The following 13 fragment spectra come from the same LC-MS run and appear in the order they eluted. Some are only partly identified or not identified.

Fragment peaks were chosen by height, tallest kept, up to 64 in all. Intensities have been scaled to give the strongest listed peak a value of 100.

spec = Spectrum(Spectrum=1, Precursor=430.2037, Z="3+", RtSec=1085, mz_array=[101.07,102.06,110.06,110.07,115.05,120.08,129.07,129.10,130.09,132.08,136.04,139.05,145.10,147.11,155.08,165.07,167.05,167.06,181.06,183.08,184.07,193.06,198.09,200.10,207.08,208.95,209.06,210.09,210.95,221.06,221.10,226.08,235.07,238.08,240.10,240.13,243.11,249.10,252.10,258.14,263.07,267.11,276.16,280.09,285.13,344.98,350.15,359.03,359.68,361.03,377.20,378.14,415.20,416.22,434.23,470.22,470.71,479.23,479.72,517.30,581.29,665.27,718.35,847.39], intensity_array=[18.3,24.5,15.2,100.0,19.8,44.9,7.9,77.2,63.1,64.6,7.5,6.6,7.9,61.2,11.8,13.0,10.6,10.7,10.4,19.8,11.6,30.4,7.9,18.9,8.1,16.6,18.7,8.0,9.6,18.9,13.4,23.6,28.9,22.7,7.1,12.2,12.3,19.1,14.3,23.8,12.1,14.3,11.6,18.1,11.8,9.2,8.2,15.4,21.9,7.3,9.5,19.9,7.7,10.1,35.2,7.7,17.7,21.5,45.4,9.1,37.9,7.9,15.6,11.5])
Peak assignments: 147.11 is y1; 276.16 is y2; 377.20 is y3; 434.23 is y4; 581.29 is y5; 718.35 is y6; 359.68 is y6++; 847.39 is y7; 243.11 is b2; 129.10 is y1-H2O; 130.09 is y1-NH3; 258.14 is y2-H2O; 416.22 is y4-H2O; 415.20 is y7-H2O++; 479.23 is y8-H2O++; 479.72 is y8-NH3++; 226.08 is b2-NH3; 200.10 is internal QA; 249.10 is internal EH-H2O; 267.11 is internal EH; 285.13 is internal HF; 101.07 is immonium Q; 102.06 is immonium E; 110.07 is immonium H; 120.08 is immonium F
Candidates, best first:
- NQAQEHFGTEK | very high
Precursor error: +3.8 ppm
Backbone bonds with an ion: 8 of 10
Precursor neutral mass: 1287.589 Da

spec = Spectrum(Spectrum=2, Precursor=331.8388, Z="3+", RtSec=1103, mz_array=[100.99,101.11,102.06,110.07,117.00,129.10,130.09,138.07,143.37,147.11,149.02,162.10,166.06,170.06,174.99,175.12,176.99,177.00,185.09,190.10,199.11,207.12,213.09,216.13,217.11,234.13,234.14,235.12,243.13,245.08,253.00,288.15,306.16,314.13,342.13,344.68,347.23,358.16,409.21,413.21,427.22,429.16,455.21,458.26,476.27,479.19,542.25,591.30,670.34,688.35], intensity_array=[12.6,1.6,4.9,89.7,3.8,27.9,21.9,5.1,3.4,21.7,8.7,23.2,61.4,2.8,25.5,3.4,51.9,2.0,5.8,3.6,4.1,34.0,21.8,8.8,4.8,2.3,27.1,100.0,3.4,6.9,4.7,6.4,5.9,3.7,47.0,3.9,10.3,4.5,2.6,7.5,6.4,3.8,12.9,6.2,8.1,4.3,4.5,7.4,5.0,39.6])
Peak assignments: 147.11 is y1; 234.14 is y2; 347.23 is y3; 476.27 is y4; 591.30 is y5; 688.35 is y6; 344.68 is y6++; 413.21 is y7++; 306.16 is b3; 129.10 is y1-H2O; 130.09 is y1-NH3; 216.13 is y2-H2O; 458.26 is y4-H2O; 670.34 is y6-H2O; 288.15 is b3-H2O; 342.13 is internal PDE; 358.16 is internal DEL; 455.21 is internal PDEL; 479.19 is internal HPDE; 542.25 is internal PDELS; 101.11 is immonium K; 102.06 is immonium E; 110.07 is immonium H
Candidates, best first:
- APHPDELSK | very high
Precursor error: +1.9 ppm
Backbone bonds with an ion: 7 of 8
Precursor neutral mass: 992.495 Da

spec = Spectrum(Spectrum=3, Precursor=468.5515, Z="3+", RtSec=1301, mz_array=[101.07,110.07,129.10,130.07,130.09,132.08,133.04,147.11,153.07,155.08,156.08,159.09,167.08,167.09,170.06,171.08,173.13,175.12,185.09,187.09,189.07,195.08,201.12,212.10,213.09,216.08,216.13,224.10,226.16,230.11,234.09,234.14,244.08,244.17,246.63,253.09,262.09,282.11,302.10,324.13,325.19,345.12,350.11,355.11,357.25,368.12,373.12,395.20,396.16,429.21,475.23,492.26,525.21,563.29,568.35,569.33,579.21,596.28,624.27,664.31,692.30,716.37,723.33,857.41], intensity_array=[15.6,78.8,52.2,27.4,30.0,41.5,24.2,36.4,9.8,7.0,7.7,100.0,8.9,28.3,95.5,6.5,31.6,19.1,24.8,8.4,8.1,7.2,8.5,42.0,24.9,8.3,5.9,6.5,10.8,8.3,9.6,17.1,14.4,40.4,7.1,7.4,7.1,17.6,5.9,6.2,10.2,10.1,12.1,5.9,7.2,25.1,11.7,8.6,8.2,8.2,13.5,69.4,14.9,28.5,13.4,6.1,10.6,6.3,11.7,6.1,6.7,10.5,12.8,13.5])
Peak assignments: 147.11 is y1; 234.14 is y2; 857.41 is y7; 429.21 is y7++; 129.10 is y1-H2O; 130.09 is y1-NH3; 216.13 is y2-H2O; 396.16 is internal SNH(cam); 525.21 is internal SNH(cam)E; 110.07 is immonium H; 133.04 is immonium C(cam); 159.09 is immonium W
Candidates, best first:
- WC(cam)TVSNH(cam)EVSK | very low
- WC(cam)TVSNHE(cam)VSK | very low
Precursor neutral mass: 1402.633 Da

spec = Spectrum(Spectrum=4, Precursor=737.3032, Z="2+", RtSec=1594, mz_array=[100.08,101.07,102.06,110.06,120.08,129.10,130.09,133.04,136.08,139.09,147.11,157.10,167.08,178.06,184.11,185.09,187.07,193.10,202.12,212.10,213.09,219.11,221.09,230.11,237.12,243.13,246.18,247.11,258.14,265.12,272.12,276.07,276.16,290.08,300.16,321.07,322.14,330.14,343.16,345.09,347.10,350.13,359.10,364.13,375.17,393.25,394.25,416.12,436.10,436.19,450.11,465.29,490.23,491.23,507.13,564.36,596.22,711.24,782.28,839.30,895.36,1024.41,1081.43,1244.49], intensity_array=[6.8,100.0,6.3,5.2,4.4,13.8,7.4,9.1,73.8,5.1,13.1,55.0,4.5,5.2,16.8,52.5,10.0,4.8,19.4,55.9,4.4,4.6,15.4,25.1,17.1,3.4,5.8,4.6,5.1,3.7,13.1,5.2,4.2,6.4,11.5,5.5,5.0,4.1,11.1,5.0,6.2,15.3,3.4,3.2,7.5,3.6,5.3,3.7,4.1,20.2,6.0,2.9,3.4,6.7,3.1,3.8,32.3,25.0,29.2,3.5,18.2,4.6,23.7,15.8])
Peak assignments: 147.11 is y1; 276.16 is y2; 436.19 is y3; 596.22 is y4; 711.24 is y5; 782.28 is y6; 895.36 is y7; 1024.41 is y8; 1081.43 is y9; 1244.49 is y10; 230.11 is b2; 129.10 is y1-H2O; 130.09 is y1-NH3; 258.14 is y2-H2O; 212.10 is b2-H2O; 375.17 is b3-H2O; 101.07 is a1; 202.12 is a2; 187.07 is internal GE; 193.10 is internal YG-CO; 221.09 is internal YG; 237.12 is internal TY-CO; 243.13 is internal EL; 247.11 is internal TY-H2O; 265.12 is internal TY; 276.07 is internal DC(cam); 290.08 is internal C(cam)E; 300.16 is internal GEL; 321.07 is internal C(cam)C(cam); 322.14 is internal TYG; 347.10 is internal ADC(cam); 350.13 is internal YGE; 436.10 is internal DC(cam)C(cam); 450.11 is internal C(cam)C(cam)E; 507.13 is internal ADC(cam)C(cam); 102.06 is immonium E; 133.04 is immonium C(cam); 136.08 is immonium Y
Candidates, best first:
- (cam)-ATYGELADC(cam)C(cam)EK | moderate
Precursor neutral mass: 1472.592 Da

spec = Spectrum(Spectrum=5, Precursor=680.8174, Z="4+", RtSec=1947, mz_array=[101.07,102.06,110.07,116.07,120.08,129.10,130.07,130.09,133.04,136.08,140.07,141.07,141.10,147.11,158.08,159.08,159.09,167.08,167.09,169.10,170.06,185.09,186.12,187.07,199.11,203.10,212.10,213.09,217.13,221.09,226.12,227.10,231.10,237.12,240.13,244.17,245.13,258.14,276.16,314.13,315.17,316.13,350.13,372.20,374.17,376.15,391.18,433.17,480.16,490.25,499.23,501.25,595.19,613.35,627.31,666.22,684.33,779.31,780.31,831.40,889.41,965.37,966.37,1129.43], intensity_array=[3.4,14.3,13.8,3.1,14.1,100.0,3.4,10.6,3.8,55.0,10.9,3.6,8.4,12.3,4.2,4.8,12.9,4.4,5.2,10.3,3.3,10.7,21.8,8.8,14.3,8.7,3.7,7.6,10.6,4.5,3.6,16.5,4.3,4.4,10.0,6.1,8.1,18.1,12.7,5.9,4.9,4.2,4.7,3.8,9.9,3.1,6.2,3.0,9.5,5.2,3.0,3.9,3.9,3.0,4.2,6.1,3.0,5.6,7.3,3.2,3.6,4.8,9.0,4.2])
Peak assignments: 147.11 is y1; 276.16 is y2; 391.18 is y3; 490.25 is y4; 627.31 is y5; 889.41 is y7; 186.12 is b2; 372.20 is b3; 501.25 is b4; 129.10 is y1-H2O; 130.09 is y1-NH3; 258.14 is y2-H2O; 169.10 is b2-NH3; 314.13 is internal PES; 374.17 is internal PFE; 499.23 is internal DFHV; 101.07 is immonium Q; 102.06 is immonium E; 110.07 is immonium H; 120.08 is immonium F; 159.09 is immonium W
Candidates, best first:
- GKWEK(cam)PFEPESTTEQDFHVDEK | very low
- GKWEKPFEPESTTE(cam)QDFHVDEK | very low
- GKWEKPFEPE(cam)STTEQDFHVDEK | very low
- GKWEKPFE(cam)PESTTEQDFHVDEK | very low
Precursor neutral mass: 2719.240 Da

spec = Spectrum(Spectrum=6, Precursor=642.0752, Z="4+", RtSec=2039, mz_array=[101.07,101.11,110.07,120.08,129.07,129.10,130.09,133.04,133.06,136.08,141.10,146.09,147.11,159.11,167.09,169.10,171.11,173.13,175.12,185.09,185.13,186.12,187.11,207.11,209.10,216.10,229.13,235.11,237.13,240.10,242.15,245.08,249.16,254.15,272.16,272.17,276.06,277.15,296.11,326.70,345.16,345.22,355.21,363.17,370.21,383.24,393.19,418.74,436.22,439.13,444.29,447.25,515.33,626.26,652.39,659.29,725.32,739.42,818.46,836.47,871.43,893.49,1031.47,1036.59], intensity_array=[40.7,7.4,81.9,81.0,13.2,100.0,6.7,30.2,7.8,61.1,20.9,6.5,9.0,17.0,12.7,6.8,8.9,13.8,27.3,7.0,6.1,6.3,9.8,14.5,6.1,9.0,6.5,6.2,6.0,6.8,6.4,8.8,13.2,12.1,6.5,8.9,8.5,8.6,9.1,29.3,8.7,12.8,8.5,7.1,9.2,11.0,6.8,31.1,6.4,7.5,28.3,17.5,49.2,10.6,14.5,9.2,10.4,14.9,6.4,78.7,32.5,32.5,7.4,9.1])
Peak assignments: 175.12 is y1; 345.22 is y3; 444.29 is y4; 515.33 is y5; 652.39 is y6; 326.70 is y6++; 739.42 is y7; 370.21 is y7++; 836.47 is y8; 418.74 is y8++; 1036.59 is y10; 186.12 is b1; 229.13 is y2-NH3; 818.46 is y8-H2O; 254.15 is internal LAS-H2O; 272.16 is internal LAS; 393.19 is internal PSHA; 439.13 is internal DC(cam)Y; 101.11 is immonium K; 110.07 is immonium H; 133.04 is immonium C(cam); 136.08 is immonium Y
Candidates, best first:
- (cam)-KSVDEYKDC(cam)YLASIPSHAVVAR | very low
- KSVDEYK(cam)DC(cam)YLASIPSHAVVAR | very low
- KSVDE(cam)YKDC(cam)YLASIPSHAVVAR | very low
- K(cam)SVDEYKDC(cam)YLASIPSHAVVAR | very low
Precursor neutral mass: 2564.272 Da

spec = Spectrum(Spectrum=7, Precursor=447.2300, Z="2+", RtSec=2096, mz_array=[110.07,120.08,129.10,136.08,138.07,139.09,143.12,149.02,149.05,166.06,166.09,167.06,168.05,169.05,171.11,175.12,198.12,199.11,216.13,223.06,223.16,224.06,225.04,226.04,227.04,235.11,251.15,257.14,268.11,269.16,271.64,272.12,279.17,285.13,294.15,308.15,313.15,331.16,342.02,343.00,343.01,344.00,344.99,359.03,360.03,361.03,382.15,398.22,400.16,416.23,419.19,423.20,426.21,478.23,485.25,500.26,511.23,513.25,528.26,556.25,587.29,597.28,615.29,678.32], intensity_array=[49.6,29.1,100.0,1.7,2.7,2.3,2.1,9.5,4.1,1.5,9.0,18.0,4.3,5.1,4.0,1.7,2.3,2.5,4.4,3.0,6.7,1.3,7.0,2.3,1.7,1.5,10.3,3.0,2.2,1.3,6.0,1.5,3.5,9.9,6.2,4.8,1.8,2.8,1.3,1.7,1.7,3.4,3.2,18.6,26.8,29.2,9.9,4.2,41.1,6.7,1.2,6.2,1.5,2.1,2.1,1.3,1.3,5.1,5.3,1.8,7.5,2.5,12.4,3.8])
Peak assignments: 166.09 is y1; 279.17 is y2; 416.23 is y3; 678.32 is y5; 216.13 is b2; 331.16 is b3; 478.23 is b4; 615.29 is b5; 308.15 is b5++; 398.22 is y3-H2O; 198.12 is b2-H2O; 199.11 is b2-NH3; 313.15 is b3-H2O; 597.28 is b5-H2O; 587.29 is a5; 400.16 is internal DFH; 513.25 is internal DFHL; 528.26 is internal KDFH; 110.07 is immonium H; 120.08 is immonium F
Candidates, best first:
- SKDFHLF | low
Precursor neutral mass: 892.445 Da

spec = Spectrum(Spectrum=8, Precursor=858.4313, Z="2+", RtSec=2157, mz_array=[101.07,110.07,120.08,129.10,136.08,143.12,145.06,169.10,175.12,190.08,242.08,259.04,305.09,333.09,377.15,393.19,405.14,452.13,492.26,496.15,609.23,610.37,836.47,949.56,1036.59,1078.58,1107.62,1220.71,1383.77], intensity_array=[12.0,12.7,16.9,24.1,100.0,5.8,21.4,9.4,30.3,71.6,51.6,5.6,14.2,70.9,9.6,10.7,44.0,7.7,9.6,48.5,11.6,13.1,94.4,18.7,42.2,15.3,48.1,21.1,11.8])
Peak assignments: 175.12 is y1; 836.47 is y8; 949.56 is y9; 1036.59 is y10; 1107.62 is y11; 1220.71 is y12; 1383.77 is y13; 333.09 is b2; 496.15 is b3; 609.23 is b4; 145.06 is a1; 305.09 is a2; 393.19 is internal PSHA; 492.26 is internal PSHAV; 110.07 is immonium H; 136.08 is immonium Y
Candidates, best first:
- D(cam)C(cam)YLASIPSHAVVAR | low
- (cam)-DC(cam)YLASIPSHAVVAR | low
Precursor neutral mass: 1714.848 Da

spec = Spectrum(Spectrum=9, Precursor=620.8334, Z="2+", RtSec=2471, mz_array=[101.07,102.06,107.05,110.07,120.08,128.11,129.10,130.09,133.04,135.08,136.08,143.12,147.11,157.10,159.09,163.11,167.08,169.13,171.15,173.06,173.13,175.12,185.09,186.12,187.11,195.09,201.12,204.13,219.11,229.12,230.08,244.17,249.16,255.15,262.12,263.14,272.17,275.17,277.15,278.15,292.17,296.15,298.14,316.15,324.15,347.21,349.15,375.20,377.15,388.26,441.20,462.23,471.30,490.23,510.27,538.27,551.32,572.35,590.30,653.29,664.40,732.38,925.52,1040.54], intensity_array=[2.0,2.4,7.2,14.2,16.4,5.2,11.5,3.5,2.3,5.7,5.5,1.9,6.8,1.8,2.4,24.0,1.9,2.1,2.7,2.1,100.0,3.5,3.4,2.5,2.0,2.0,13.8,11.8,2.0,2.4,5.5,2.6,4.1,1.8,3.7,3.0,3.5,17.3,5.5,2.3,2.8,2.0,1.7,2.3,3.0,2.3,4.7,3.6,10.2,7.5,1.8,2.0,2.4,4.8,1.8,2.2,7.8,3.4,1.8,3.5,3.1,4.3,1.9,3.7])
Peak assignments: 147.11 is y1; 204.13 is y2; 275.17 is y3; 388.26 is y4; 551.32 is y5; 664.40 is y6; 925.52 is y9; 1040.54 is y10; 201.12 is b2; 316.15 is b3; 129.10 is y1-H2O; 130.09 is y1-NH3; 186.12 is y2-H2O; 187.11 is y2-NH3; 298.14 is b3-H2O; 173.13 is a2; 173.06 is internal DG; 229.12 is internal LD; 230.08 is internal DGG; 249.16 is internal IY-CO; 262.12 is internal GGF; 277.15 is internal IY; 375.20 is internal GGFI; 377.15 is internal DGGF; 120.08 is immonium F; 136.08 is immonium Y
Candidates, best first:
- SLDGGFIYIAGK | very high
Precursor error: +1.9 ppm
Backbone bonds with an ion: 8 of 11
Precursor neutral mass: 1239.652 Da

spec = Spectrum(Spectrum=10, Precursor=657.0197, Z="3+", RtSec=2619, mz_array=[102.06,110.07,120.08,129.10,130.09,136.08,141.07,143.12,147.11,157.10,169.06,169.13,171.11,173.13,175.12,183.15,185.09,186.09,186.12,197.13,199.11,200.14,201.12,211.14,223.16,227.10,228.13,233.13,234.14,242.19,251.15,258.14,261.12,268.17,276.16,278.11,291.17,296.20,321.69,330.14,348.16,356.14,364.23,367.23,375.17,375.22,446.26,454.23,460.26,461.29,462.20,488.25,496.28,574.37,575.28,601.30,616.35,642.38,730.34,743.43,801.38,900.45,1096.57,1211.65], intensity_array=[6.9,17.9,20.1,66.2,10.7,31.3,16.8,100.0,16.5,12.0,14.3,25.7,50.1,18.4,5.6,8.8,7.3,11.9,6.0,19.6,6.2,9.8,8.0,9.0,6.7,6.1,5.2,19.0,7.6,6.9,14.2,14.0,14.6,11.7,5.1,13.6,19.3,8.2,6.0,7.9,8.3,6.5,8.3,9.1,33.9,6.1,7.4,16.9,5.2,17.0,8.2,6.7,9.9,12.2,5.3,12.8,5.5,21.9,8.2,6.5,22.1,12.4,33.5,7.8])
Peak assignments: 147.11 is y1; 234.14 is y2; 291.17 is y3; 454.23 is y4; 601.30 is y5; 730.34 is y6; 801.38 is y7; 900.45 is y8; 1096.57 is y10; 171.11 is b2; 258.14 is b3; 129.10 is y1-H2O; 130.09 is y1-NH3; 143.12 is a2; 296.20 is internal PVV; 330.14 is internal SPY-H2O; 348.16 is internal SPY; 367.23 is internal PVVA; 375.17 is internal PYN; 462.20 is internal SPYN; 488.25 is internal PYNL; 496.28 is internal PVVAE; 616.35 is internal PYNLK; 102.06 is immonium E; 120.08 is immonium F; 136.08 is immonium Y
Candidates, best first:
- GLSPYNLKPVVAEFYGSK | very high
Precursor error: +0.8 ppm
Backbone bonds with an ion: 11 of 17
Precursor neutral mass: 1968.037 Da

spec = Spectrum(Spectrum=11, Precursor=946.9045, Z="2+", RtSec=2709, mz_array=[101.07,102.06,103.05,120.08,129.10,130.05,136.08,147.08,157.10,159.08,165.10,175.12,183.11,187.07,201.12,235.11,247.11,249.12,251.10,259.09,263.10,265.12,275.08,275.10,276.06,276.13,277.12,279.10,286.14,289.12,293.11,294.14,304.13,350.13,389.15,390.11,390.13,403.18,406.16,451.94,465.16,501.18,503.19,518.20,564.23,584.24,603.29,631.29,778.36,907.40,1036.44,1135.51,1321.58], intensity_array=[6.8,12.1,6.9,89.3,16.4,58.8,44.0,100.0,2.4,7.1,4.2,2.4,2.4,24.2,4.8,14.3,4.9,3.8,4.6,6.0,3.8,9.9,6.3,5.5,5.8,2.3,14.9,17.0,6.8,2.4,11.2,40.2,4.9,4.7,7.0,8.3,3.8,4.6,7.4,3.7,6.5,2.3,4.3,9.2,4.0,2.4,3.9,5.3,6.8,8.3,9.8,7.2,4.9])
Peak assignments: 147.08 is y1; 294.14 is y2; 403.18 is b3; 518.20 is b4; 631.29 is b5; 778.36 is b6; 907.40 is b7; 1036.44 is b8; 1135.51 is b9; 1321.58 is b11; 130.05 is y1-NH3; 276.13 is y2-H2O; 277.12 is y2-NH3; 501.18 is b4-NH3; 603.29 is a5; 129.10 is internal VG-CO; 157.10 is internal VG; 159.08 is internal GE-CO; 187.07 is internal GE; 235.11 is internal DF-CO; 251.10 is internal YD-CO; 259.09 is internal EE; 263.10 is internal DF; 265.12 is internal EY-CO; 275.08 is internal NC(cam); 275.10 is internal EY-H2O; 276.06 is internal C(cam)D; 279.10 is internal YD; 286.14 is internal EVG; 293.11 is internal EY; 350.13 is internal GEY; 389.15 is internal C(cam)DL; 390.11 is internal NC(cam)D; 406.16 is internal FEE; 465.16 is internal GEYD; 503.19 is internal NC(cam)DL; 101.07 is immonium Q; 102.06 is immonium E; 120.08 is immonium F; 136.08 is immonium Y
Candidates, best first:
- KNC(cam)DLFEEVGEYDFQ | very high
Precursor error: +0.5 ppm
Backbone bonds with an ion: 10 of 14
Precursor neutral mass: 1891.794 Da

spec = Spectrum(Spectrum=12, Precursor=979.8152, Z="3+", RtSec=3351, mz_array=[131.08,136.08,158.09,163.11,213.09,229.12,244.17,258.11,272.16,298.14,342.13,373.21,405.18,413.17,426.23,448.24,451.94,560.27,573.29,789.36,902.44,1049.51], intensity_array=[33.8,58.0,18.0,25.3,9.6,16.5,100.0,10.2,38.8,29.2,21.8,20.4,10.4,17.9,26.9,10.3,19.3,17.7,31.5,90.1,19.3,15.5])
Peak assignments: 448.24 is y4; 789.36 is y7; 902.44 is y8; 1049.51 is y9; 272.16 is b2; 373.21 is b3; 573.29 is b5; 426.23 is b4-H2O; 131.08 is a1; 244.17 is a2; 213.09 is internal PD; 229.12 is internal VE; 258.11 is internal QE; 298.14 is internal PAE; 342.13 is internal PDE; 405.18 is internal QEF; 413.17 is internal PDEA; 560.27 is internal PAEYV; 136.08 is immonium Y
Candidates, best first:
- (cam)-TITAELSPAEYVEAVQEFIPDEATEK | very low
Precursor neutral mass: 2936.424 Da

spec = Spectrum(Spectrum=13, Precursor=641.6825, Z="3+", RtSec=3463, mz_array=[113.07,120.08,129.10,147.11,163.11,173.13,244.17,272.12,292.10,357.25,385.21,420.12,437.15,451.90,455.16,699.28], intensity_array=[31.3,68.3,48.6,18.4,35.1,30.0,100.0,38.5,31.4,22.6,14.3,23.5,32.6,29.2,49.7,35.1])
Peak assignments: 147.11 is y1; 244.17 is y2; 357.25 is y3; 292.10 is b2; 455.16 is b3; 699.28 is b5; 129.10 is y1-H2O; 437.15 is b3-H2O; 272.12 is internal VDG; 385.21 is internal DGVL; 120.08 is immonium F
Candidates, best first:
- (cam)-M(ox)SYPFLATVVDGVLLPK | low
Precursor neutral mass: 1922.026 Da

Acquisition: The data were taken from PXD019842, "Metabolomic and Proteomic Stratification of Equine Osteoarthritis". The sample comes from Equus caballus. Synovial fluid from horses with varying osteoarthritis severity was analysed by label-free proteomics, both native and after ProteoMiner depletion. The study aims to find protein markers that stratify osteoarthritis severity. Proteolysis: trypsin. The instrument in this experiment was Q Exactive.